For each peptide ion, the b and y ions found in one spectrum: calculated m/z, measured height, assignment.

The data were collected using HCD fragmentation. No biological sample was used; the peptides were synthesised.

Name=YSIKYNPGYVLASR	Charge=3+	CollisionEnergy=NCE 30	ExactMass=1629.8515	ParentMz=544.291
#Peak m/z	height	Annotation
175.119	0.07	y1
223.640	0.05	y4++
251.103	0.14	b2
262.151	0.09	y2
273.174	0.03	y5++
333.188	0.47	y3
431.743	0.23	y8++
446.272	1.00	y4
462.235	0.02	b8++
492.282	0.01	b4
543.766	0.02	b9++
545.341	0.62	y5
593.301	0.05	b10++
634.343	0.07	y11++
655.345	0.01	b5
690.885	0.03	y12++
708.404	0.19	y6
734.401	0.02	y13++
765.425	0.27	y7
769.388	0.14	b6
862.478	0.48	y8
923.462	0.12	b8
1086.526	0.12	b9
1185.594	0.03	b10

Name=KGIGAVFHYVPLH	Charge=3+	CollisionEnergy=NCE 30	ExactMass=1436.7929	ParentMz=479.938
#Peak m/z	height	Annotation
156.077	1.00	y1
186.124	0.03	b2
269.161	0.06	y2
299.208	0.02	b3
366.214	0.56	y3
383.206	0.17	y6++
405.735	0.26	b8++
427.266	0.04	b5
456.740	0.06	y7++
465.282	0.13	y4
487.266	0.20	b9++
506.274	0.02	y8++
526.335	0.09	b6
536.801	0.15	b10++
541.793	0.02	y9++
570.303	0.13	y10++
585.327	0.05	b11++
626.846	0.05	y11++
628.345	0.12	y5
641.869	0.02	b12++
655.356	0.19	y12++
673.403	0.17	b7
765.404	0.06	y6
810.462	0.07	b8
912.473	0.04	y7
973.525	0.01	b9
1011.541	0.01	y8
1072.594	0.03	b10
1139.600	0.01	y10

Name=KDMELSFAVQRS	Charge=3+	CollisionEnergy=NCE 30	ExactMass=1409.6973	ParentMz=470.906
#Peak m/z	height	Annotation
106.050	0.20	y1
244.129	0.05	b2
245.143	0.13	y4++
262.151	0.06	y2
280.661	0.04	y5++
352.668	0.04	b6++
354.195	0.07	y6++
375.170	0.04	b3
390.210	0.71	y3
397.711	0.01	y7++
489.278	0.96	y4
504.212	0.18	b4
560.315	1.00	y5
617.296	0.20	b5
704.328	0.34	b6
707.383	0.28	y6
794.416	0.08	y7
851.397	0.21	b7
922.434	0.11	b8

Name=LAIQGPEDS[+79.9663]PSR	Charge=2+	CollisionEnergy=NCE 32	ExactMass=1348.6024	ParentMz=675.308
#Peak m/z	height	Annotation
175.119	0.21	y1
185.128	0.48	b2
262.151	0.02	y2
298.213	0.16	b3
359.204	0.39	y3
426.271	0.04	b4
434.166	0.12	y7++
462.677	0.05	y8++
483.293	0.04	b5
526.202	0.15	y4
526.706	0.10	y9++
583.248	0.07	y10++
641.229	0.08	y5
867.324	0.31	y7
924.346	1.00	y8
1165.489	0.09	y10
1236.526	0.03	y11